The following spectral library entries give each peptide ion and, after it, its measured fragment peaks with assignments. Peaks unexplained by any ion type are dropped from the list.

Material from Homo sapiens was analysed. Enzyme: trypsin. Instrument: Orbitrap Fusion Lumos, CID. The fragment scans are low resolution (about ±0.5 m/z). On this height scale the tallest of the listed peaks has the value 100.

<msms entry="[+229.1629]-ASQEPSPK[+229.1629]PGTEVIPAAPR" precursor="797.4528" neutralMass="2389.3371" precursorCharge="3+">
<masses>272.23 511.34 516.27 606.40 624.41 628.44 642.44 645.42 719.47 733.44 781.66 829.45 834.50 873.61 884.09 938.11 940.64 1024.72 1045.73 1060.25 1107.73</masses>
<heights>56 25 9 13 8 16 92 57 14 12 66 23 17 87 23 11 49 8 20 15 100</heights>
<label>"y2" "y5" "b3" "y6-18" "y6" "b4-17" "b8^2" "b4" "b10^2" "y12^2" "y13^2" "b6" "b12^2 or y8-18" "y15^2" "b13^2" "y16^2" "b14^2" "b16^2" "y18^2" "b17^2" "y11"</label>
</msms>
Probability: 0.99

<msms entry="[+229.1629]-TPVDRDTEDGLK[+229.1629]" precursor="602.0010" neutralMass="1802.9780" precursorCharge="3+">
<masses>303.29 331.25 376.33 377.31 457.57 489.41 527.43 546.48 547.45 572.31 581.72 596.42 629.82 642.47 661.51 662.47 790.54 891.58 1006.70</masses>
<heights>5 18 24 7 30 6 8 100 47 14 42 34 49 27 20 10 4 8 3</heights>
<label>"a1" "b1" "y1" "y1 isotope" "b6^2" "y2" "b3" "y3" "y3 isotope" "b8^2" "y8^2" "prec-18^3" "b9^2" "b4" "y4" "y4 isotope" "y5" "y6" "y7"</label>
</msms>
Probability: 0.99

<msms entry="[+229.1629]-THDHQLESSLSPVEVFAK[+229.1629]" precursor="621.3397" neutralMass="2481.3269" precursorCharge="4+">
<masses>376.31 377.29 447.37 448.35 554.57 576.42 594.46 595.45 597.66 630.67 679.80 687.93 693.52 694.47 703.50 724.26 733.28 822.50 823.62 831.37 895.85 945.01</masses>
<heights>47 10 67 12 13 2 45 16 67 65 100 12 6 4 80 17 31 3 1 15 52 10</heights>
<label>"y1" "y1 isotope" "y2" "y2 isotope" "b13^3" "y3-18" "y3" "y3 isotope" "b14^3" "b15^3" "b16^3" "y11-18^2" "y4" "y4 isotope" "b17^3" "b11-18^2 or b11-17^2" "b11^2" "y5" "y5 isotope" "b13^2 or b5-17" "b14^2" "b15^2"</label>
</msms>
Probability: 0.99